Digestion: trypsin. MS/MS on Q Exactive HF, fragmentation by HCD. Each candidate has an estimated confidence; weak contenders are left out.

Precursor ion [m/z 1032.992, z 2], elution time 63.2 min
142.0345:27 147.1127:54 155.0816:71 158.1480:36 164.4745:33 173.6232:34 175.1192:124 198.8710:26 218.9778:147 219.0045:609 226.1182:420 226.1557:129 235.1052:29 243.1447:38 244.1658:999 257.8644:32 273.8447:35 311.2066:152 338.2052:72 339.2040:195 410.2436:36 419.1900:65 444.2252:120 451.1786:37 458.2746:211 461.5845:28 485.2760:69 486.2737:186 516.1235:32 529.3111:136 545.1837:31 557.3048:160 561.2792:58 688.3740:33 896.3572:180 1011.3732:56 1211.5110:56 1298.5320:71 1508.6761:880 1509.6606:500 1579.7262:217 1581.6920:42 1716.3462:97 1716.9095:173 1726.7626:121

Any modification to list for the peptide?
No, none to report.

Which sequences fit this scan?
PGALFAPISSIDSTSSDEDR (confidence 0.99)

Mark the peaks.
1508.68 → y14
226.12 → b3
1579.73 → y15
458.27 → a5
339.20 → b4
486.27 → b5
896.36 → y8
557.30 → b6
311.21 → a4
529.31 → a6
175.12 → y1
1726.76 → y16
155.08 → b2
1298.53 → y12
419.19 → y3
1211.51 → y11
1011.37 → y9

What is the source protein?
Uncharacterized protein, isoform H (CG17926, M9NFP8), residues 794 to 813 (shared; other genes: 3).